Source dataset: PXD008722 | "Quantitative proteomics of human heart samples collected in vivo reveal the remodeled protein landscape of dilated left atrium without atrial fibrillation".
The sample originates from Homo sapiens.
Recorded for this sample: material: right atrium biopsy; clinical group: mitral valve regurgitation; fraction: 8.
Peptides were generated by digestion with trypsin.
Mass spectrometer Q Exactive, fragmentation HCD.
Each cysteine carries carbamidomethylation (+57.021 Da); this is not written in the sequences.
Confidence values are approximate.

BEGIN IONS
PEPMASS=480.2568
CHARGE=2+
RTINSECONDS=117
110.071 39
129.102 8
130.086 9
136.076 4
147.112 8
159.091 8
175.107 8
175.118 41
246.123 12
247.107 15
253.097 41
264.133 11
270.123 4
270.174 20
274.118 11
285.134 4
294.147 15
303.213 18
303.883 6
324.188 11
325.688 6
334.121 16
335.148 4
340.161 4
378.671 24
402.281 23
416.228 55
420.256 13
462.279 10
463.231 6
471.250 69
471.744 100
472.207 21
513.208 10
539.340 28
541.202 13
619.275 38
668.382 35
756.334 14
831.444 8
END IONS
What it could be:
1) QYEHVKR: confident, 99%
Calculated monoisotopic mass: 958.4985 Da
Precursor error: +0.6 ppm
Matched intensity: 61%
Protein's organism: Homo sapiens
Observed mass: 958.499 Da
Ion assignments: 175.118 y_1 +R, 303.213 y_2 +K, 402.281 y_3 +V, 539.340 y_4 +H, 270.174 y_4++, 668.382 y_5 +E, 831.444 y_6 +Y, 416.228 y_6++, 325.688 y_5-H2O++, 274.118 b_2-H2O, 541.202 b_4-NH3, 264.133 a_2, 471.250 p-H2O++, 471.744 p-NH3++, 110.071 Imm-H, 136.076 Imm-Y